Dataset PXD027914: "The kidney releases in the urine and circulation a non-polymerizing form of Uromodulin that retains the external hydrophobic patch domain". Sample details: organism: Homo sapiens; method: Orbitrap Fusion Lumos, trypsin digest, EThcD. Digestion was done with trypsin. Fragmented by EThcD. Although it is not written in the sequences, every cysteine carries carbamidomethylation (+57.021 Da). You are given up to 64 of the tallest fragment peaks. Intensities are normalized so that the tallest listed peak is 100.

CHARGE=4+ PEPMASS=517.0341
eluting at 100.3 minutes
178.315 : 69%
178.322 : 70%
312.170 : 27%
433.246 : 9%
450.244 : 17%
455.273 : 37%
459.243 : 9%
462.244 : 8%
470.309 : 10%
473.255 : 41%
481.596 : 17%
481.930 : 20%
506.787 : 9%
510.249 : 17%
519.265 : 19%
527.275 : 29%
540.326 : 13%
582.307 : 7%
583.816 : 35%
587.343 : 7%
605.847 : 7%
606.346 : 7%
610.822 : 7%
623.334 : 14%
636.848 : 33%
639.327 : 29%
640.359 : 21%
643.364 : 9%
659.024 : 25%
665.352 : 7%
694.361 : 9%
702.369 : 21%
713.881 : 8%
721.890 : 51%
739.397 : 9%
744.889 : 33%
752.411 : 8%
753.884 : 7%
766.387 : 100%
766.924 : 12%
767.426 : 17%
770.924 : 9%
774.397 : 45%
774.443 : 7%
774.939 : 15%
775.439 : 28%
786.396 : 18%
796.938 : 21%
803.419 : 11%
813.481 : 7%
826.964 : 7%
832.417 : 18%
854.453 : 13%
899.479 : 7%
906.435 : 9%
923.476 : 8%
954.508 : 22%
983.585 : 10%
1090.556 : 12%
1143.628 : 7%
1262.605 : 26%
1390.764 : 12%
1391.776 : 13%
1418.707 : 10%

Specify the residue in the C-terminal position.
Residue: arginine (R).

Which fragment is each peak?
y10++ at 583.82 | y12++ at 721.89 | y12+++ at 481.60 | z8 at 923.48 | z8++ at 462.24 | z9++ at 519.27 | z12++ at 713.88 | z14++ at 826.96 | b4 at 510.25 | b5 at 623.33 | b5++ at 312.17 | b6 at 786.40 | b7 at 899.48 | b7++ at 450.24 | b8++ at 506.79 | c4 at 527.28 | c5 at 640.36 | c6 at 803.42 | c9 at 1143.63 | c13++ at 796.94 | c14++ at 854.45 | c16++ at 954.51 | y12+++ iso1 at 481.93

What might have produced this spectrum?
{"HMQIIYLINAQHIDSLR": "90%"}

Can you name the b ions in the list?
b4, b5, b6, b7 and b8.

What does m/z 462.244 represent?
The peak at m/z 462.244 is z8++: the last 8 residues (AQHIDSLR), charge 2+.